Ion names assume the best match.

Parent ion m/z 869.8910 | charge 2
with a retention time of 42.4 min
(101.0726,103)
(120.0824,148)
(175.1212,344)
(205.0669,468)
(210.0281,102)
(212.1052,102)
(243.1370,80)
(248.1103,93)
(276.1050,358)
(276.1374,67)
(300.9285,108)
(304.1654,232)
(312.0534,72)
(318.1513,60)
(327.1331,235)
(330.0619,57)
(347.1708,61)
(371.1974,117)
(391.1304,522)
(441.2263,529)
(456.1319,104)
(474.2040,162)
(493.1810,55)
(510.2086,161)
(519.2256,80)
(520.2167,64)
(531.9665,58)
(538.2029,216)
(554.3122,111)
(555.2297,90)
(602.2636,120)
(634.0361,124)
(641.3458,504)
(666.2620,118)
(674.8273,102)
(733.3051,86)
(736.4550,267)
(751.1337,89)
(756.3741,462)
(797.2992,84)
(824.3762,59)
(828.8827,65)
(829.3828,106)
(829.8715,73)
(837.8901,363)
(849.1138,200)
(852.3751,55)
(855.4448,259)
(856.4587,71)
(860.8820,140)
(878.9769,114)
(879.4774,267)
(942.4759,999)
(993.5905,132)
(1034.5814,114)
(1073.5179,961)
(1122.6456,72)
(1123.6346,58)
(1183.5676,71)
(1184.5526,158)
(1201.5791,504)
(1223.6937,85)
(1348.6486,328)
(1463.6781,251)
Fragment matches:
y1 +R 175.1212
y2 +E 304.1654
y3 +H 441.2263
y4 +I 554.3122
y5 +S 641.3458
y6 +D 756.3741
y7 +V 855.4448
y8 +S 942.4759
y9 +M 1073.5179
y10 +Q 1201.5791
y11 +F 1348.6486
y11^2 674.8273
y12 +D 1463.6781
b2 +M[Oxidation]G 205.0669
b3 +A 276.1050
b4 +D 391.1304
b5 +F 538.2029
b6 +Q 666.2620
b7 +M 797.2992
y10-H2O 1183.5676
y10-NH3 1184.5526
b3-CH4SO 212.1052
b4-CH4SO 327.1331
b5-CH4SO 474.2040
b6-CH4SO 602.2636
b7-CH4SO 733.3051
a3 248.1103
a5 510.2086
p-CH4SO^2 837.8901
p-H2O^2 860.8820
internal FQ 276.1374
internal MSV 318.1513
imm Q 101.0726
imm F 120.0824
Suggested sequence: M[Oxidation]GADFQMSVDSIHER
Chance of being right: 99%
Close rivals: none in contention
Chemical formula: C71H111N21O26S2 | Monoisotopic mass: 1737.7451 Da | Precursor mass error: +12.9 ppm | Backbone bonds with an ion: 13 of 14 | Neutral mass: 1737.767 Da

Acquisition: The sample: material: bacterial cells; medium: meat simulation medium; time: exponential growth phase. Proteolysis was carried out with trypsin. The measurements used Q Exactive HF-X as the mass spectrometer and HCD for fragmentation.